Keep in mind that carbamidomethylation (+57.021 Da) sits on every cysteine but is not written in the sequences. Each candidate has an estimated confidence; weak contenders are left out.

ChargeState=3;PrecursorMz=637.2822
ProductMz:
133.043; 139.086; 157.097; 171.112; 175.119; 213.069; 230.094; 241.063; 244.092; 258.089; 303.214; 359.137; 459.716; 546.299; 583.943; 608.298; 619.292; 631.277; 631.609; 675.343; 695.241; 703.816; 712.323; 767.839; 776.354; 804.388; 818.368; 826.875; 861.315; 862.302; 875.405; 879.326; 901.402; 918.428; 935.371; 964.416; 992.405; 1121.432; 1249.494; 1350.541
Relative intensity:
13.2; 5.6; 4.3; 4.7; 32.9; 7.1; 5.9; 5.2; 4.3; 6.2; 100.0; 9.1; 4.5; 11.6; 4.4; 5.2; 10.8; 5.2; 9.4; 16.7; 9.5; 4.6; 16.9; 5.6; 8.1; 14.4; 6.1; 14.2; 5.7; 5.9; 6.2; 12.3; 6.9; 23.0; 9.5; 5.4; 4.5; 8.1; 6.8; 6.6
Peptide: CPTQGEPSLNEEQDKR with a sodium ion in place of a proton (+21.982 Da) (unlocalised), fairly high
Neutral mass: 1908.825 Da
Ions assigned:
mz,ion
133.04,a1
175.12,y1
230.09,a2
244.09,int(NE)
258.09,b2
303.21,y2
359.14,b3
459.72,y7++
546.30,y4
608.30,y10++
631.28,precursor-H2O+++
631.61,precursor-NH3+++
675.34,y5
695.24,b6
703.82,y12-NH3++
712.32,y12++
767.84,y13-NH3++
776.35,y13++
804.39,y6
818.37,y14-NH3++
826.88,y14++
861.32,b8-H2O
862.30,b8-NH3
875.41,y15++
879.33,b8
901.40,y7-NH3
918.43,y7
964.42,a9
992.41,b9

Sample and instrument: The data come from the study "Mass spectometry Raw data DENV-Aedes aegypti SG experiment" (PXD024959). Species listed for the study: Aedes aegypti and Dengue virus. Proteins were subjected to digestion with trypsin.